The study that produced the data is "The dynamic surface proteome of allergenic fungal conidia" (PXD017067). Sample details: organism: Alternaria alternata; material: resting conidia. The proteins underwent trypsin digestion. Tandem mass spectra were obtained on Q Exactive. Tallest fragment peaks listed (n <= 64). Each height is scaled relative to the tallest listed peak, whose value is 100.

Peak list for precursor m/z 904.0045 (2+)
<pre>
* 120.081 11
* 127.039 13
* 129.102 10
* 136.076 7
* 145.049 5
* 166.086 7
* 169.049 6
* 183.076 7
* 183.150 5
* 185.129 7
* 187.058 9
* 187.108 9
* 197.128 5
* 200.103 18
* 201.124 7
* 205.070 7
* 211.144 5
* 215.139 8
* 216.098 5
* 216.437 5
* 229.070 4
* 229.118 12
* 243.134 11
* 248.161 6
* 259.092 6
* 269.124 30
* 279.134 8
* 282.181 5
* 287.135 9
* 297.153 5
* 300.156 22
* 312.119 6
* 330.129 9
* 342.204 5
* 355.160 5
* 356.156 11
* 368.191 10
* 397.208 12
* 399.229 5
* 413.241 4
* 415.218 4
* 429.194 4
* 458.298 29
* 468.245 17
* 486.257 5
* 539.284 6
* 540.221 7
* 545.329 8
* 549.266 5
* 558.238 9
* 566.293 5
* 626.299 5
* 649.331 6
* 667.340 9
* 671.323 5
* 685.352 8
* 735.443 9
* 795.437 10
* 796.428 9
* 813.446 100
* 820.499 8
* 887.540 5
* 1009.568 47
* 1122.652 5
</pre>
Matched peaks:
  129.10 y1-H2O+
  183.08 b2-NH3+
  183.15 int. IP-CO
  185.13 int. AI
  187.11 int. SV
  197.13 int. PV
  200.10 b2+
  201.12 int. LD-CO
  211.14 int. IP
  215.14 int. LT
  216.10 int. QS
  229.12 int. LD
  248.16 y2+
  269.12 b3-H2O+
  282.18 int. AIP
  287.14 b3+
  300.16 int. LDA
  356.16 int. PGNS
  368.19 b4-H2O+
  397.21 int. DAIP
  413.24 int. LDAI
  415.22 int. SVLD
  458.30 y4+
  545.33 y5+
  566.29 int. PGNSPL
  667.34 b7-H2O+
  685.35 b7+
  795.44 y8-H2O+
  796.43 y8-NH3+
  813.45 y8+
  1009.57 y10+
  1122.65 y11+
Best candidate: AQSVLDAIPVPGNSPLTK
Estimated probability: 0.90
Could also be: none
Calculated mass: 1805.9887 Da | Matched intensity: 66% | Bond coverage: 8 of 17 | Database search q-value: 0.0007 | Protein: ATP synthase subunit 4 (AA0117_g3212, A0A177DAD0) | Measured neutral mass: 1805.994 Da